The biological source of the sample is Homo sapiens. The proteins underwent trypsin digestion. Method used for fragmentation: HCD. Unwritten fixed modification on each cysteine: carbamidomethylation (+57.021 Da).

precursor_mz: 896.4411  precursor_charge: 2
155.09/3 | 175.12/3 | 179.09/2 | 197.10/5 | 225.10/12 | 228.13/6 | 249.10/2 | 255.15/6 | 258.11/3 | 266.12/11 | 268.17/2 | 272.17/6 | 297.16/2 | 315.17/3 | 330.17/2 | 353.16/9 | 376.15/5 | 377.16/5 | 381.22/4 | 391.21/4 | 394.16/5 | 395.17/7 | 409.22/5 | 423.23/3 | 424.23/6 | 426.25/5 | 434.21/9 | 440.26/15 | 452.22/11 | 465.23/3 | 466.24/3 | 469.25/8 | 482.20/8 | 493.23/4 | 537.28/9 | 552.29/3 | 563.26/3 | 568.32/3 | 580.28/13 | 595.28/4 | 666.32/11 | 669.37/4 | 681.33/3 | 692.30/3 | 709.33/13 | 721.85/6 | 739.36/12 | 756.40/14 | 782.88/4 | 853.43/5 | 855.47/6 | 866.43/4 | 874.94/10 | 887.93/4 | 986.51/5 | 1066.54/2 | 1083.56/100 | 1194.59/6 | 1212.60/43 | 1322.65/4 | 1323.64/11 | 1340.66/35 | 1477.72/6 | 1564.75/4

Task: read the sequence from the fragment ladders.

From precursor m/z 896.4411 and charge 2+, the neutral mass comes to 1790.868 Da.

y ladder as read from the C-terminus, with water plus a proton (19.018) as the base:
y1 175.12: +156.10 = R
y2 272.17: +97.05 = P
y4 440.26: +168.09 = a gap (could be A + P, in either order)
y5 568.32: +128.06 = Q
y6 669.37: +101.05 = T
y7 756.40: +87.03 = S
y8 855.47: +99.07 = V
y9 986.51: +131.04 = M
y10 1083.56: +97.05 = P
y11 1212.60: +129.04 = E
y12 1340.66: +128.06 = Q
y13 1477.72: +137.06 = H
y14 1564.75: +87.03 = S
MH+ exceeds the last y ion by 227.12, corresponding to a gap (could be A + R, or L/I + N, or Q + V, in either order)

b series (read from the N-terminus; start 1.007, a proton):
b2 228.13: +227.12 = a gap (could be A + R, or L/I + N, or Q + V, in either order)
b3 315.17: +87.04 = S
b4 452.22: +137.05 = H
b5 580.28: +128.06 = Q
b6 709.33: +129.05 = E

These singly charged ions give only part of the sequence: [227.12 Da]SHQEPMVSTQ[168.09 Da]PR.

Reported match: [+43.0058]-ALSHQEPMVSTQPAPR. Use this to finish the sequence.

- [+43.0058]-AL: calculated 227.127, observed 227.12
- PA: calculated 168.090, observed 168.09
Its calculated mass is 1790.873 Da, and the precursor gives 1790.868.

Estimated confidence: very high
Peak assignments: 175.12 = y1+, 272.17 = y2+, 440.26 = y4+, 568.32 = y5+, 669.37 = y6+, 756.40 = y7+, 855.47 = y8+, 986.51 = y9+, 1083.56 = y10+, 1212.60 = y11+, 1340.66 = y12+, 1477.72 = y13+, 739.36 = y13++, 1564.75 = y14+, 782.88 = y14++, 228.13 = b2+, 315.17 = b3+, 452.22 = b4+, 580.28 = b5+, 709.33 = b6+, 255.15 = y2-NH3+, 423.23 = y4-NH3+, 1066.54 = y10-NH3+, 1194.59 = y11-H2O+, 1322.65 = y12-H2O+, 1323.64 = y12-NH3+, 297.16 = b3-H2O+, 434.21 = b4-H2O+, 563.26 = b5-NH3+, 692.30 = b6-NH3+, 424.23 = a4+, 552.29 = a5+, 681.33 = a6+, 887.93 = precursor-NH3++, 197.10 = int(SH-CO), 225.10 = int(SH), 258.11 = int(QE), 266.12 = int(HQ), 353.16 = int(SHQ), 377.16 = int(HQE-H2O), 395.17 = int(HQE), 466.24 = int(LSHQ), 482.20 = int(SHQE)